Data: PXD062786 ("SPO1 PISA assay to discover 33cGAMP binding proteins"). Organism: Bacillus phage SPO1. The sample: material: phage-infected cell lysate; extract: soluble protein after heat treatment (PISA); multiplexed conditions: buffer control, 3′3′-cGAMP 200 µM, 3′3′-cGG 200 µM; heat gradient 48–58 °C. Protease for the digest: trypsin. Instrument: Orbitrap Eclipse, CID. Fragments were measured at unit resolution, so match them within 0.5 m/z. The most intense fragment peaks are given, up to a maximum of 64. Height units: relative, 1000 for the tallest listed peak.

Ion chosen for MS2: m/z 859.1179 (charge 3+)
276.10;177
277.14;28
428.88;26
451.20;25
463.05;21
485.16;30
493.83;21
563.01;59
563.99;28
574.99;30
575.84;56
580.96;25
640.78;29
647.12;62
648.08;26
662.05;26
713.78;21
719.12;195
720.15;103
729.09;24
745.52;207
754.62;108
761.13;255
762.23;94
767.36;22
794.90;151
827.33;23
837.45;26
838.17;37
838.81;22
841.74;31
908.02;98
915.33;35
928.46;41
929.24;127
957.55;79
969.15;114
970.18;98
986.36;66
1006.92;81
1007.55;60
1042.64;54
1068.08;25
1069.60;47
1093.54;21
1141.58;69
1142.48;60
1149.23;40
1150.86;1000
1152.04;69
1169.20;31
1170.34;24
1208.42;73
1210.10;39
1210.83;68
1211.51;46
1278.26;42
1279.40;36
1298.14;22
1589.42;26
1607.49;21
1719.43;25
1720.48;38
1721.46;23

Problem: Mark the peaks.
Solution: y2+ +TR 276.10 | y5+ +ATD 563.01 | y6+ +V 662.05 | y7+ +G 719.12 | y9+ +IH 969.15 | y9++ 485.16 | y11+ +TV 1169.20 | y13++ +EQ 713.78 | y14+ +Y 1589.42 | y16++ +PQ 908.02 | b2+ +[TMTpro]-GT 463.05 | b4+ +LA 647.12 | b5+ +N 761.13 | b7+ +PQ 986.36 | b8+ +Y 1149.23 | b9+ +E 1278.26 | b11++ +QT 754.62 | b14++ +VIH 929.24 | b15++ +G 957.55 | b16++ +V 1006.92 | b19++ +ATD 1150.86 | y8-H2O+ 838.17 | b12-H2O++ or y14++ 794.90 | y5+ 13C 563.99 | b4+ 13C 648.08 | y7+ 13C 720.15 | b5+ 13C 762.23 | y11+ 13C 1170.34

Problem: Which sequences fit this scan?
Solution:
1) [TMTpro]-GTLANPQYEQTVIHGVATDTR (near certain, 99%)

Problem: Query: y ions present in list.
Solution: y2, y5, y6, y7, y9, y11, y13, y14 and y16.

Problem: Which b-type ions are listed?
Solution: b2, b4, b5, b7, b8, b9, b11, b14, b15, b16 and b19.

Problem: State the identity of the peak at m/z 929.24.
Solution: Peak at m/z 929.24, assigned b14++: the first 14 residues (GTLANPQYEQTVIH), charge 2+.

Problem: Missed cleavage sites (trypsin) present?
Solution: None were missed.